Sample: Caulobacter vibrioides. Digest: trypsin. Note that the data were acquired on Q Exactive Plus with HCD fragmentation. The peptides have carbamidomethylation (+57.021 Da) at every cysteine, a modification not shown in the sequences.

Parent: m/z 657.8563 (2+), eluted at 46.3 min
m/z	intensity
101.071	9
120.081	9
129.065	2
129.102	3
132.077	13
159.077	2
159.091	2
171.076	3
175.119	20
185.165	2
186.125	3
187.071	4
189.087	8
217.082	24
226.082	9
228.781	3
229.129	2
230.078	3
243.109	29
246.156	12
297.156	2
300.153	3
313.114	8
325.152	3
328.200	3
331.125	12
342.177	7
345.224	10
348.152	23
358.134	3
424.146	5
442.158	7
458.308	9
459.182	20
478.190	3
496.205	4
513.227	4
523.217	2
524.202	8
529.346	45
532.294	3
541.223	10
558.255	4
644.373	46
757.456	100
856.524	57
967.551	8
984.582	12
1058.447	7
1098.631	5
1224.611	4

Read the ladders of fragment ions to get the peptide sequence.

Neutral precursor mass: 1313.698 Da, from m/z 657.8563 at charge 2+.

Starting from water plus a proton (19.018), the y series reads from the C-terminus:
y1 175.119: +156.101 = R
y2 246.156: +71.037 = A
y3 345.224: +99.068 = V
y4 458.308: +113.084 = L/I
y5 529.346: +71.038 = A
y6 644.373: +115.027 = D
y7 757.456: +113.083 = L/I
y8 856.524: +99.068 = V
y9 984.582: +128.058 = Q
y10 1098.631: +114.049 = N
From the last y ion to the whole peptide (MH+): 216.07 = a gap (could be D + T, or E + S, in either order)

We read the b series from the N-terminus, starting from a proton (1.007):
b2 217.082: +216.075 = a gap (could be D + T, or E + S, in either order)
b3 331.125: +114.043 = N
b4 459.182: +128.057 = Q
b5 558.255: +99.073 = V

That gives [gap 216.075]NQVLDALVAR; these steps do not settle the rest. Each L may be isoleucine.

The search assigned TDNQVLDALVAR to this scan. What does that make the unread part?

- TD: calculated 216.075, observed 216.075
Its calculated mass is 1313.694 Da, and the precursor gives 1313.698.

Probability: 0.99
Ions assigned: y1 +R 175.12; y2 +A 246.16; y3 +V 345.22; y4 +L 458.31; y5 +A 529.35; y6 +D 644.37; y7 +L 757.46; y8 +V 856.52; y9 +Q 984.58; y10 +N 1098.63; b2 +TD 217.08; b3 +N 331.13; b4 +Q 459.18; b5 +V 558.26; y2-NH3 229.13; y3-NH3 328.20; y9-NH3 967.55; b3-H2O 313.11; b4-NH3 442.16; b5-NH3 541.22; a2 189.09; int. DA-CO 159.08; int. DA 187.07; int. DN 230.08; int. NQ 243.11; int. LDA 300.15; int. NQV 342.18; int. DNQ 358.13; Imm-Q 101.07